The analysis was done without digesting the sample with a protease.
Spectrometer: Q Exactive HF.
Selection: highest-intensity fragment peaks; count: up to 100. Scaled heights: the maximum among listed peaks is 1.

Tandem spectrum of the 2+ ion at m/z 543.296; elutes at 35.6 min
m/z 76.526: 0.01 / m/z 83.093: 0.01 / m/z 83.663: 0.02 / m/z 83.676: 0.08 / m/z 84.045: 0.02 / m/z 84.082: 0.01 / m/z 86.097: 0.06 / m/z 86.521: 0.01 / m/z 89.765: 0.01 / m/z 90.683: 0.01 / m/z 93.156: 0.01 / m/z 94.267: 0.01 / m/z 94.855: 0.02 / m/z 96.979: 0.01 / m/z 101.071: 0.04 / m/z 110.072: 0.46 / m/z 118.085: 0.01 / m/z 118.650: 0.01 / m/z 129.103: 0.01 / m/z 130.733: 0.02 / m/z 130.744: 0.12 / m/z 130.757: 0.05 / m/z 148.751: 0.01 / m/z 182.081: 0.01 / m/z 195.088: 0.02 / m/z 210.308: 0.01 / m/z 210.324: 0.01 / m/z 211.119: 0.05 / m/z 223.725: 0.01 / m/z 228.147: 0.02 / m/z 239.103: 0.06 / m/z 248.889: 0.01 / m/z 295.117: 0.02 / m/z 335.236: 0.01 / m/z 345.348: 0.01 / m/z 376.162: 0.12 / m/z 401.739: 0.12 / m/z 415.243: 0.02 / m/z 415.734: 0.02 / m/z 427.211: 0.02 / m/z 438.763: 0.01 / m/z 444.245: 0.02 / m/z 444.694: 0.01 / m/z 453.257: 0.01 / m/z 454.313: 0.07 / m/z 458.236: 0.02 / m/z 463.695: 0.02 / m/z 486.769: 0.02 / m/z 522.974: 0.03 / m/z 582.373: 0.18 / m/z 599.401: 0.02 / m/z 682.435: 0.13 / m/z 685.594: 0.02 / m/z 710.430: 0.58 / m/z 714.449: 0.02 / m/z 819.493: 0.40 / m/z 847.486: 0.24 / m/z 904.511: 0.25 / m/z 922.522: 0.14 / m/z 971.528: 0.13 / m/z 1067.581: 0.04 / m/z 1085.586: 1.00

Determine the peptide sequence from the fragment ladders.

The 2+ precursor at m/z 543.296 corresponds to a neutral mass of 1084.577 Da.

Series: y; read from: C-terminus; start: water plus a proton (19.018):
y1 182.081: +163.063 = Y
y2 239.103: +57.022 = G
y3 376.162: +137.059 = H
Interval from the last y ion to the full peptide (MH+): 709.42 = a stretch of undetermined residues

b series | from N-terminus | start H+ (1.007):
b2 228.147: +227.140 = perhaps A + R, or L/I + N, or Q + V (order unknown)
b4 454.313: +226.166 = possibly L/I + L/I
b5 582.373: +128.060 = Q
b6 710.430: +128.057 = Q
b7 847.486: +137.056 = H
b8 904.511: +57.025 = G
From the final b ion to the full peptide (MH+, water subtracted): 163.06 = Y

Sequence with mass gaps: {227.140}{226.166}QQHGY.

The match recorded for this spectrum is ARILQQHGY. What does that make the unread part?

227.140: AR, 227.138 by calculation
226.166: IL, 226.168 by calculation
Whole peptide: calculated 1084.578 Da, measured 1084.577.

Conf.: firm, 99%
Identified fragments: 1085.586 -> precursor | 710.430 -> b6 | 110.072 -> imm(H) | 819.493 -> a7 | 904.511 -> b8 | 847.486 -> b7 | 582.373 -> b5 | 682.435 -> a6 | 376.162 -> y3 | 454.313 -> b4 | 239.103 -> y2 | 86.097 -> imm(L/I) | 211.119 -> b2-NH3 | 101.071 -> imm(Q) | 415.243 -> b7-H2O²⁺ | 84.045 -> imm(Q-NH3) | 444.245 -> b8-NH3²⁺ | 195.088 -> HG internal | 415.734 -> b7-NH3²⁺ | 228.147 -> b2 | 182.081 -> y1